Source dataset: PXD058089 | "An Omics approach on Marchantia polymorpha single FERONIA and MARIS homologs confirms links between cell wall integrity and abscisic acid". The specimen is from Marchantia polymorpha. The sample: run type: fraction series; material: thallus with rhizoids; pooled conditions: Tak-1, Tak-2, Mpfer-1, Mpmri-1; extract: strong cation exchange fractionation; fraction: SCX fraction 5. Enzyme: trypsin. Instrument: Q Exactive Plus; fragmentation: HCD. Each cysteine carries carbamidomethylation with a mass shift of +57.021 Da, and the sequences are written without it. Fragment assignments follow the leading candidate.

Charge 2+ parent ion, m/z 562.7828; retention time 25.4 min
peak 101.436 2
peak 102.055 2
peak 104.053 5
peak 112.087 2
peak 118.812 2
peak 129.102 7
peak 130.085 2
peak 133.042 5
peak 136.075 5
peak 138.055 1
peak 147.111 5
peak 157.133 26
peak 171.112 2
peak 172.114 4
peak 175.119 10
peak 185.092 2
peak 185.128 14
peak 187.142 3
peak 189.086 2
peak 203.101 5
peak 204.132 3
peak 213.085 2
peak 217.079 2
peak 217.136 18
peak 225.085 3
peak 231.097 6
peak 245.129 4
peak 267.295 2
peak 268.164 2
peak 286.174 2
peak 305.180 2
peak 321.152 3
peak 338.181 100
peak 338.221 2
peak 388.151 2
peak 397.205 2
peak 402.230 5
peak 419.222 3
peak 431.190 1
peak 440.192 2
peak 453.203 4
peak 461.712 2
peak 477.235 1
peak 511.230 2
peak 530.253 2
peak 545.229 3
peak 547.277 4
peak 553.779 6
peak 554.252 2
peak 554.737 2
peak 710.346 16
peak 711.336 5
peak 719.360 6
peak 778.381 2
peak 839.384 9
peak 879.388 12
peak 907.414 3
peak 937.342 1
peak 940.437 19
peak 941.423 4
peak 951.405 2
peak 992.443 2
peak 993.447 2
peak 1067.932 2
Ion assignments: 102.055: Imm-E, 129.102: y(1)-H2O, 130.085: y(1)-NH3, 136.075: Imm-Y, 147.111: y(1), 157.133: a(2), 185.128: b(2), 204.132: y(2), 268.164: b(3)-H2O, 286.174: b(3), 305.180: y(3), 397.205: b(4)-H2O, 419.222: y(4), 461.712: y(8)-H2O²⁺, 530.253: y(5)-NH3, 547.277: y(5), 553.779: prec-H2O²⁺, 710.346: y(6), 839.384: y(7), 940.437: y(8)
Peptide call: ALTEYQNTGK (99%)
Mods: none; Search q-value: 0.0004; Protein: Clp R domain-containing protein (AXG93_2528s1600, A0A176WPN8); Location: 625-634; Residues whose order the peaks leave open: A1-L2